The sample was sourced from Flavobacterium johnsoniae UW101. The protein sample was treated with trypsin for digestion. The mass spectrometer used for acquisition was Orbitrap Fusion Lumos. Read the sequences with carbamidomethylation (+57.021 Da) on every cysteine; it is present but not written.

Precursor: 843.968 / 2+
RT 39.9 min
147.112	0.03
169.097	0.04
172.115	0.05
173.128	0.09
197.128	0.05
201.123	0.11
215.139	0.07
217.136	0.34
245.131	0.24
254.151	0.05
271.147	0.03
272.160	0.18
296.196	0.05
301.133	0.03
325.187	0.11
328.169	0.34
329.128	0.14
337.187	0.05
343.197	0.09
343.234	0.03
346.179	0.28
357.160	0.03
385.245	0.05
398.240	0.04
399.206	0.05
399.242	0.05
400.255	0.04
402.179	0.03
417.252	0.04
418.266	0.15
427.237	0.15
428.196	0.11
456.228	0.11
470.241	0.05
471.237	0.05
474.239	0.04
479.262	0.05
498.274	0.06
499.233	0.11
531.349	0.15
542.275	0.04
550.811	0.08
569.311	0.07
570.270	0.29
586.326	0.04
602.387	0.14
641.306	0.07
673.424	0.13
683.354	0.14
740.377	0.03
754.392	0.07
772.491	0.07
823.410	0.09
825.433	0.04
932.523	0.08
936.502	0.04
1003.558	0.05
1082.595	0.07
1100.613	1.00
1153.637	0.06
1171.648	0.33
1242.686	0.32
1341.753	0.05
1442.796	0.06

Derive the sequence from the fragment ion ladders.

The neutral mass of the precursor (m/z 843.968, 2+) is 1685.921 Da.

The y ladder begins at 19.018 (water plus a proton) and is read from the C-terminus:
y1 147.112: +128.094 = K
y 418.266: +271.154 = an unassigned stretch
y 531.349: +113.083 = L/I
y 602.387: +71.038 = A
y 673.424: +71.037 = A
y 772.491: +99.067 = V
y 932.523: +160.032 = C(+57.02)
y 1003.558: +71.035 = A
y 1100.613: +97.055 = P
y 1171.648: +71.035 = A
y 1242.686: +71.038 = A
y 1341.753: +99.067 = V
y 1442.796: +101.043 = T
Whole peptide (MH+) minus the last y ion: 244.13 = possibly F + P, or L/I + M (order not shown)

b series, N-terminal end first, starting from the mass of a proton (1.007):
b2 245.131: +244.124 = possibly F + P, or L/I + M (order not shown)
b3 346.179: +101.048 = T

Result: [gap 244.124]TVAAPACVAAL[gap 271.154]K, incomplete where a mass is shown. I and L are not distinguished.

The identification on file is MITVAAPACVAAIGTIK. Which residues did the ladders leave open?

244.124: MI, 244.125 by calculation
271.154: GTI, 271.153 by calculation
The peptide's calculated mass is 1685.921 Da.

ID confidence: 0.99
Peak assignments: 147.112 is y(1) | 418.266 is y(4) | 531.349 is y(5) | 602.387 is y(6) | 673.424 is y(7) | 772.491 is y(8) | 932.523 is y(9) | 1003.558 is y(10) | 1100.613 is y(11) | 550.811 is y(11)^2+ | 1171.648 is y(12) | 586.326 is y(12)^2+ | 1242.686 is y(13) | 1341.753 is y(14) | 1442.796 is y(15) | 245.131 is b(2) | 346.179 is b(3) | 343.234 is y(3)-H2O | 400.255 is y(4)-H2O | 1082.595 is y(11)-H2O | 1153.637 is y(12)-H2O | 328.169 is b(3)-H2O | 427.237 is b(4)-H2O | 498.274 is b(5)-H2O | 569.311 is b(6)-H2O | 217.136 is a(2) | 169.097 is int. AP | 173.128 is int. TV-CO | 197.128 is int. IT-H2O | 201.123 is int. TV | 215.139 is int. IT | 254.151 is int. TVA-H2O | 272.160 is int. TVA | 329.128 is int. PAC | 343.197 is int. TVAA | 385.245 is int. ITVA | 402.179 is int. ACVA | 428.196 is int. PACV | 499.233 is int. PACVA | 570.270 is int. PACVAA